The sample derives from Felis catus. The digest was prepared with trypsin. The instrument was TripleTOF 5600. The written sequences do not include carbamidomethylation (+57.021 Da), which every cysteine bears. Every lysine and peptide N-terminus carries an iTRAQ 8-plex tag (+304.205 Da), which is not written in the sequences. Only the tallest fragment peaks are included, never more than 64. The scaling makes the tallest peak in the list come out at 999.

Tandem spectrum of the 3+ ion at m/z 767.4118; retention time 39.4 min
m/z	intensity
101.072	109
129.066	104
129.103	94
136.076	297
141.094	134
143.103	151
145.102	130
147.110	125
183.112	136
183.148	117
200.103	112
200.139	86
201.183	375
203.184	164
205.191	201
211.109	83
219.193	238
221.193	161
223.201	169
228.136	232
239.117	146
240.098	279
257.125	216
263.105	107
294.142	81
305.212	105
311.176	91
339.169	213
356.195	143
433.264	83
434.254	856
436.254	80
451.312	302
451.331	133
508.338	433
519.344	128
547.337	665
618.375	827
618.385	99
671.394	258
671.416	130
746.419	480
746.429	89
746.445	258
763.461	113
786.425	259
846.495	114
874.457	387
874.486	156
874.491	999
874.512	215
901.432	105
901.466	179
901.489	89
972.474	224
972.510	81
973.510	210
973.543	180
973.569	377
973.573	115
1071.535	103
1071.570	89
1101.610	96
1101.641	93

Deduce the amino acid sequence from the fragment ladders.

The precursor, m/z 767.4118 with charge state 3+, has neutral mass 2299.214 Da.

With water plus a proton (19.018) as the starting point, the y ladder from the C-terminus reads:
y1 451.312: +432.294 = K(+304.21)
y2 508.338: +57.026 = G
y3 671.394: +163.056 = Y
y4 786.425: +115.031 = D
y5 901.466: +115.041 = D
y6 972.510: +71.044 = A
y7 1071.570: +99.060 = V
Delta (MH+ - last y): 1228.65 = a stretch of undetermined residues

Series: b; read from: N-terminus; start: a proton (1.007):
b1 434.254: +433.247 = E with the terminal +304.21
b2 547.337: +113.083 = L/I
b3 618.375: +71.038 = A
b4 746.429: +128.054 = Q
b5 874.491: +128.062 = Q
b6 973.569: +99.078 = V
b7 1101.610: +128.041 = Q

Joining the ladders at b 1101.610 and y 1071.570: 128.05 = Q

Assigned peptide ELAQQVQQVADDYGK, theoretical mass 2299.227 Da. Telling L from I takes more than these masses.

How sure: very high, 99%
Fragment matches:
m/z 451.312: y1
m/z 508.338: y2
m/z 671.394: y3
m/z 786.425: y4
m/z 901.466: y5
m/z 972.510: y6
m/z 1071.570: y7
m/z 434.254: b1
m/z 547.337: b2
m/z 618.375: b3
m/z 746.429: b4
m/z 874.491: b5
m/z 973.569: b6
m/z 1101.610: b7
m/z 519.344: a2
m/z 846.495: a5
m/z 200.103: internal-AQ
m/z 257.125: internal-QQ
m/z 101.072: imm. Q
m/z 136.076: imm. Y
m/z 305.212: intact tag